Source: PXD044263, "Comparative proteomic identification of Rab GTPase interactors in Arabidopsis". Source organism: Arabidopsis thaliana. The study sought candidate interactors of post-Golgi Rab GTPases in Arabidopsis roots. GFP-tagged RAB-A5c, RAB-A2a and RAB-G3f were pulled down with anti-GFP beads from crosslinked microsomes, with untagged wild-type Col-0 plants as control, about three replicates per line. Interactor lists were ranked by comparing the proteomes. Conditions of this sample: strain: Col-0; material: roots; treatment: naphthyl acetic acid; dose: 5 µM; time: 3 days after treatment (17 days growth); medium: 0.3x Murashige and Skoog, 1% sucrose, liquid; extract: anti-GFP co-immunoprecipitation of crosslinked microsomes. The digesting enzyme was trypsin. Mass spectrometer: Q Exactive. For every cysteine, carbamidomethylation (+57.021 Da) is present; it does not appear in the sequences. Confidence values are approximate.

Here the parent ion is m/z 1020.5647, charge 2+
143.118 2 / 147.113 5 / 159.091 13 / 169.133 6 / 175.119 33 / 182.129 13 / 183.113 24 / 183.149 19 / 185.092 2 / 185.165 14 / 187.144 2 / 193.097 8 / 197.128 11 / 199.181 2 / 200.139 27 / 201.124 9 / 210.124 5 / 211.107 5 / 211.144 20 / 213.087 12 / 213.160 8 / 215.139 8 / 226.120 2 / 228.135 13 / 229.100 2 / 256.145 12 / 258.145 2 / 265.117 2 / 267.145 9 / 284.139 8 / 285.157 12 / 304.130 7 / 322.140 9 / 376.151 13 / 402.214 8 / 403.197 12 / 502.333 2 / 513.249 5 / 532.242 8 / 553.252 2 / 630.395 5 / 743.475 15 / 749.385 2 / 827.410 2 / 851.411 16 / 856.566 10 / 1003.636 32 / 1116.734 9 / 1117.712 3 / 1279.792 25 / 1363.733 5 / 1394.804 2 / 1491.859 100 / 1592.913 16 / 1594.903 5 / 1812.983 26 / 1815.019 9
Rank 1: QVGYTPDYLFLLQTILR
Probability correct: 99%
Modifications: none; Molecular formula: C97H150N22O26; Monoisotopic mass: 2039.1092 Da; Mass error: +2.8 ppm; Matched intensity: 64%; Bond coverage: 13 of 16; From protein: Clathrin heavy chain 2 (CHC2, Q0WLB5)
Peak assignments:
y1 175.12
int PD-CO 185.09
int TI-CO 187.14
int TI-H2O 197.13
a2 200.14
b2-H2O 210.12
b2-NH3 211.11
int PD 213.09
int TI 215.14
b2 228.14
int YT 265.12
b3-H2O 267.15
b3 285.16
int GYT-H2O 304.13
int GYT 322.14
int PDY 376.15
y4 502.33
b5-NH3 532.24
y5 630.40
y6 743.48
int PDYLFL 749.39
y7 856.57
y8 1003.64
y9 1116.73
y10 1279.79
y11 1394.80
y12 1491.86
y13 1592.91
y15 1812.98